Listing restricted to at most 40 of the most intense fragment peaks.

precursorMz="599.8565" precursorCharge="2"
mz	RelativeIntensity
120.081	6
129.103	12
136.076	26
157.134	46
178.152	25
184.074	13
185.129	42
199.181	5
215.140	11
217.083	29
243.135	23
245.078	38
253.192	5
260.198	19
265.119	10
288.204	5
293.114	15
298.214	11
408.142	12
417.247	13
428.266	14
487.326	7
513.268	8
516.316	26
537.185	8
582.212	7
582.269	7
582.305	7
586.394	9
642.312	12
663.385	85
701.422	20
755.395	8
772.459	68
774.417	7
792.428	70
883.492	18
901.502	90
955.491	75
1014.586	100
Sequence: ALLEADVNIKL
Estimated confidence: confident
Next best: -
PTMs: none; Calculated monoisotopic mass: 1197.6969 Da; Backbone bonds with an ion: 7 of 10; Measured neutral mass: 1197.698 Da; Stretches of unproven order: A1-L2, N8-I9, K10-L11
What each peak is:
157.13,a_2
185.13,b_2
215.14,internal-LE-CO
243.14,internal-LE
260.20,y_2
298.21,b_3
487.33,y_4
586.39,y_5
701.42,y_6
772.46,y_7
883.49,y_8-H2O
901.50,y_8
1014.59,y_9

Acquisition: The sample was sourced from Homo sapiens. Experimental condition: strain: HCT116; material: colon cancer cells. The peptides were not produced by a protease digestion step. Instrument for these spectra: Orbitrap Fusion Lumos.